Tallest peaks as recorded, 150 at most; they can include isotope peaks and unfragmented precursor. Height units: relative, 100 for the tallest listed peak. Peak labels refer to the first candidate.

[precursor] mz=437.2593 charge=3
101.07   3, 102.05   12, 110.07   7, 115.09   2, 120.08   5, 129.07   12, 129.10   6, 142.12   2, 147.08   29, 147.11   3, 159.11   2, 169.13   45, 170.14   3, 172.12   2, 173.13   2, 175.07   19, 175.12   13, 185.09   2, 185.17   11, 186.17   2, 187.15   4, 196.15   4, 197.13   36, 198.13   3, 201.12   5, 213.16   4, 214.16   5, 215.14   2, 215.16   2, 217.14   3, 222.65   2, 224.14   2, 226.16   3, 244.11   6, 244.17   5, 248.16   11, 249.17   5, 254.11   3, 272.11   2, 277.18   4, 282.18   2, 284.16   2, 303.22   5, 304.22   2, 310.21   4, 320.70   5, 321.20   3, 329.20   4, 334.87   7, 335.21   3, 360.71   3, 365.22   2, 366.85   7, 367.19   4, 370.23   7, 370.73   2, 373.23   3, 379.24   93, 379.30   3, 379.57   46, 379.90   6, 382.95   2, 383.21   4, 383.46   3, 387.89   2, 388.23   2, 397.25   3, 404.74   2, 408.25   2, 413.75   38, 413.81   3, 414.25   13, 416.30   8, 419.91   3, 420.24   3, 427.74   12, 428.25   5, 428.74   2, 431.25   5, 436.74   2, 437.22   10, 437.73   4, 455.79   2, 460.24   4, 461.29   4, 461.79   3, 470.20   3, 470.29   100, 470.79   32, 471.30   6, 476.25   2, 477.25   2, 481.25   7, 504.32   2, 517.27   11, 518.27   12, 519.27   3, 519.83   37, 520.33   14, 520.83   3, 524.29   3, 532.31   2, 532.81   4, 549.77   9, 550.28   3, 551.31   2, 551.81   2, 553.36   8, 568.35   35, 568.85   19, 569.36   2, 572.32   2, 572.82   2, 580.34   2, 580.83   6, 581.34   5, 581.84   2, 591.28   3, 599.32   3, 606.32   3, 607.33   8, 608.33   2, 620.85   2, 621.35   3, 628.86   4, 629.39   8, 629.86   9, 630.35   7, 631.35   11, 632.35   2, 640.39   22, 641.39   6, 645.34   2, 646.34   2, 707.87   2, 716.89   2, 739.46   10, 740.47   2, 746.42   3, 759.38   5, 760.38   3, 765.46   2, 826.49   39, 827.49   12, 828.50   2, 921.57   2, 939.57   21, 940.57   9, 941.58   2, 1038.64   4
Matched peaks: y8(2+) = 470.29; y10(3+) = 379.24; y10(3+) 13C = 379.57; int(PV-CO) = 169.13; y7 = 826.49; y7(2+) = 413.75; y9(2+) = 519.83; int(PV) = 197.13; y10(2+) = 568.35; y8(2+) 13C = 470.79; a2 = 147.08; y5 = 640.39; y8 = 939.57; b2 = 175.07; y10(2+) 13C = 568.85; y9(2+) 13C = 520.33; y7(2+) 13C = 414.25; y1 = 175.12; y7 13C = 827.49; int(VI-CO) = 185.17; y6 = 739.46; y8 13C = 940.57; y3 = 416.30; y4 = 553.36; y6(2+) = 370.23; immonium H = 110.07; y5 13C = 641.39; y8(2+) 13C2 = 471.30; y10(3+) 13C2 = 379.90; y2 = 303.22; parent-H2O(3+) = 431.25; y5(2+) = 320.70; int(IS) = 201.12; int(PVI) = 310.21; y8-H2O(2+) = 461.29; y4(2+) = 277.18; int(VI) = 213.16; y9 = 1038.64; int(PV) 13C = 198.13; int(SPVI) = 397.25; b3-H2O = 254.11; int(PV-CO) 13C = 170.14; y8-H2O(2+) 13C = 461.79; y5(2+) 13C = 321.20; y9(2+) 13C2 = 520.83; y7 13C2 = 828.50; y7-H2O(2+) = 404.74; y10(2+) 13C2 = 569.36; int(IS-CO) = 173.13; y8-H2O = 921.57; int(SP) = 185.09; y6 13C = 740.47; y8 13C2 = 941.58; y2 13C = 304.22; y11(3+) = 408.25; y6(2+) 13C = 370.73; int(VI-CO) 13C = 186.17; int(SPV) = 284.16
Potential peptides: {"SSPVISVSHLKR": "confident"}
Modified residues: none; Error: +3.6 ppm; Cleavages seen: 11 of 11; Protein match: ABC transporter related (Amuc_0335, B2UMW8); Location: 2-13; Protein's organism: Akkermansia muciniphila; Observed mass: 1308.756 Da

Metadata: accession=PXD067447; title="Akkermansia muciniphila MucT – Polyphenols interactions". The sample under study is from Akkermansia muciniphila ATCC BAA-835. Recorded for this sample: strain: MucT (ATCC BAA-835); material: cells; medium: basal medium; treatment: vehicle control; time: 21 h. The protease here was trypsin. Data were collected with HCD fragmentation on Orbitrap Exploris 480.